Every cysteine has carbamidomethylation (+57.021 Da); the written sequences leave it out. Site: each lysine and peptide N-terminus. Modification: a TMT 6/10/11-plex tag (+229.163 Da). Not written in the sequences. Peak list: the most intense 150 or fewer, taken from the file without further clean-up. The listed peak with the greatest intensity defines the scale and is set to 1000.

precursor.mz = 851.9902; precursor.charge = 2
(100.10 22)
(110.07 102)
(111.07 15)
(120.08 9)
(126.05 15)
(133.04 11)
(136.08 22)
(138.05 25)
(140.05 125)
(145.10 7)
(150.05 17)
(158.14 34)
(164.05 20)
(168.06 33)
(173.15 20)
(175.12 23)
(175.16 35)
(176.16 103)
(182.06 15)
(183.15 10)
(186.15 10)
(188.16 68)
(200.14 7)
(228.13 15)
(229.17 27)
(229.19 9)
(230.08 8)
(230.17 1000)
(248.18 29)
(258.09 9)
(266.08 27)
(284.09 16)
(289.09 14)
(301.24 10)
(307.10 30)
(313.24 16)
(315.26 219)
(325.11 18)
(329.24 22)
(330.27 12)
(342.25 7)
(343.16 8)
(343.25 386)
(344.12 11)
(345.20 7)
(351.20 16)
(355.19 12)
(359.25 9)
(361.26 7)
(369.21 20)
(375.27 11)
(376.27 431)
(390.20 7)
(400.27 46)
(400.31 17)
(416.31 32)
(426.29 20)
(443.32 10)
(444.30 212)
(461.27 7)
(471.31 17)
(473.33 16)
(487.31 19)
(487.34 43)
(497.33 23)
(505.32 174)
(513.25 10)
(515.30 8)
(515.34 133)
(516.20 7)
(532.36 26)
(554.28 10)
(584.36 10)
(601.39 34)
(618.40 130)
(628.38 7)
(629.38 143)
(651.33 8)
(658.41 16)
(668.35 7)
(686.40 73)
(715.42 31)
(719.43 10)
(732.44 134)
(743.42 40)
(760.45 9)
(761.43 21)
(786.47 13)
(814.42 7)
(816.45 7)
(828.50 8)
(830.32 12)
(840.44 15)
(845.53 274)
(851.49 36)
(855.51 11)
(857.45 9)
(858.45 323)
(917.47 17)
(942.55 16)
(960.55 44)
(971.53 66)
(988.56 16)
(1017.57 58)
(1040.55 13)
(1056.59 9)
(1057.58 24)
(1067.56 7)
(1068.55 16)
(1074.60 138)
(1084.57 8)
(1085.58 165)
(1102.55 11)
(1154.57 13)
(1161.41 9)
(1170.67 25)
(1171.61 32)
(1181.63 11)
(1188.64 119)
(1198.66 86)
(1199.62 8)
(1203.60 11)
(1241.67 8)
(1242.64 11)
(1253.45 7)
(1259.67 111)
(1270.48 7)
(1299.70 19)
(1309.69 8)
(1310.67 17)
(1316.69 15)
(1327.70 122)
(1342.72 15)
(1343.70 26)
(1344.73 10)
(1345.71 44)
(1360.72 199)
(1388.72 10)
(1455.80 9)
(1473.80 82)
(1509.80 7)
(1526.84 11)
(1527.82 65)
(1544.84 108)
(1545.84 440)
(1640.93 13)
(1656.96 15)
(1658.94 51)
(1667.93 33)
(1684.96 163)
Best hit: LTANGGDLNLEK
Reliability: 0.99
PTMs: only the fixed ones; Chemical formula: C68[13C]8H129N17[15N]2O24; Calculated mass: 1701.9667 Da; Source protein: V-type proton ATPase subunit S1 (NEMVEDRAFT_v1g243800, A7S9P7); Protein positions: 340-351
Annotated peaks:
y1	376.27
y2	505.32
y3	618.40
y4	732.44
y5	845.53
y6	960.55
y7	1017.57
y8	1074.60
y9	1188.64
y10	1259.67
y11	1360.72
b1	343.25
b2	444.30
b3	515.34
b4	629.38
b5	686.40
b6	743.42
b7	858.45
b8	971.53
b9	1085.58
b10	1198.66
b11	1327.70
y1-NH3	359.25
y2-H2O	487.31
y4-NH3	715.42
y5-NH3	828.50
y6-H2O	942.55
y8-H2O	1056.59
y8-NH3	1057.58
y9-NH3	1171.61
y10-H2O	1241.67
y10-NH3	1242.64
y11-H2O	1342.72
y11-NH3	1343.70
b2-H2O	426.29
b3-H2O	497.33
b7-H2O	840.44
b9-H2O	1067.56
b9-NH3	1068.55
b10-NH3	1181.63
b11-H2O	1309.69
b11-NH3	1310.67
a1	315.26
a2	416.31
a3	487.34
a4	601.39
a5	658.41
a11	1299.70
internal-LN-CO	200.14
internal-LN	228.13
internal-GGD	230.08
internal-DLN	343.16
internal-NGGD	344.12
intact tag	230.17

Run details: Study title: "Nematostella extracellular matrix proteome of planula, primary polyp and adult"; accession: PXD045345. The analysed material came from Nematostella vectensis. Sample details: material: decellularized mesoglea (extracellular matrix). The proteins had been digested by trypsin. Acquisition was done on Q Exactive.